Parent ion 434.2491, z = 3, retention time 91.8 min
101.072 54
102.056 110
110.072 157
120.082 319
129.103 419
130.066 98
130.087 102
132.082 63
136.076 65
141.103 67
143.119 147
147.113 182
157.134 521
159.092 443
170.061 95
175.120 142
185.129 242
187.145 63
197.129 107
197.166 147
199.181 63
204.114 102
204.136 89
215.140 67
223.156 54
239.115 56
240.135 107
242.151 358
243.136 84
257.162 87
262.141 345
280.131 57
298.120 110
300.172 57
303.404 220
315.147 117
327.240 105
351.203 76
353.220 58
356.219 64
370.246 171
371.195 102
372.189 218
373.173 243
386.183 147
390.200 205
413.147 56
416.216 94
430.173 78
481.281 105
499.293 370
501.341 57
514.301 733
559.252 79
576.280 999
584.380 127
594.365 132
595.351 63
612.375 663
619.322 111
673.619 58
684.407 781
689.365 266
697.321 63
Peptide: KQLEIIWQDK
Confidence: very high
Molecular formula: C60H97N15O17; Share of listed intensity explained: 56%; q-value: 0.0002; Residues whose order the peaks leave open: K1-Q2
Peak annotations: immonium Q (101.072), immonium E (102.056), y1-H2O (129.103), y1-NH3 (130.087), y1 (147.113), immonium W (159.092), int LE-CO (215.140), b2-NH3 (240.135), int QL (242.151), int LE (243.136), b2 (257.162), y2 (262.141), y4-NH3 2+ (280.131), int IW (300.172), int WQ (315.147), b3-NH3 (353.220), int LEI (356.219), b3 (370.246), int QLE (371.195), y3-H2O (372.189), y3-NH3 (373.173), y3 (390.200), int WQD (430.173), b4-H2O (481.281), b4 (499.293), y4-NH3 (559.252), y4 (576.280), a5 (584.380), b5-H2O (594.365), b5-NH3 (595.351), b5 (612.375), y5 (689.365)

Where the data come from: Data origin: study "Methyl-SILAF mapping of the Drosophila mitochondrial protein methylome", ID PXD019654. The sample was taken from Drosophila melanogaster. Proteins were cut into peptides with trypsin. The data were collected using HCD fragmentation.